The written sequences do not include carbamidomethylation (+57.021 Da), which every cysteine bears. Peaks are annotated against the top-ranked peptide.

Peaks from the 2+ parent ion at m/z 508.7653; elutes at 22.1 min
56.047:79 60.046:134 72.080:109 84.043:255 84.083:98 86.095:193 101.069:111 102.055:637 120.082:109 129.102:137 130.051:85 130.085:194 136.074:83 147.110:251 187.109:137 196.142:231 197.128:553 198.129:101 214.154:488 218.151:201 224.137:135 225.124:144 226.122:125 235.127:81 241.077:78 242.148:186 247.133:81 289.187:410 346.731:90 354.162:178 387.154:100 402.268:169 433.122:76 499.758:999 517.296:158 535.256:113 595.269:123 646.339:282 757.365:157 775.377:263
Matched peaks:
imm. E-H2O 84.043
imm. L/I 86.095
a1 101.069
imm. E 102.055
y1-H2O 129.102
y1-NH3 130.085
y1 147.110
a2 214.154
y2 218.151
b2-H2O 224.137
b2-NH3 225.124
b2 242.148
y3 289.187
b3-NH3 354.162
y4 402.268
precursor-H2O++ 499.758
y5 517.296
y6 646.339
y7-H2O 757.365
y7 775.377
Rank 1: QLEEDIAAK
Conf.: 0.99
Lower-ranked matches: none
PTMs: none | Precursor error: -2.5 ppm | Matched intensity: 68% | Bond coverage: 7 of 8 | Protein match: Isoform 6 of Tropomyosin alpha-1 chain (TPM1, P09493-6) | Precursor neutral mass: 1015.516 Da

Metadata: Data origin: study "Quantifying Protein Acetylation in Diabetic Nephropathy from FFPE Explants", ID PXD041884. Source organism: Homo sapiens. Experimental condition: material: kidney explant tissue (formalin-fixed paraffin-embedded); clinical group: diabetic kidney disease. The peptides come from proteins digested with trypsin. Fragmentation by CID; spectra measured on 6550 iFunnel Q-TOF LC/MS.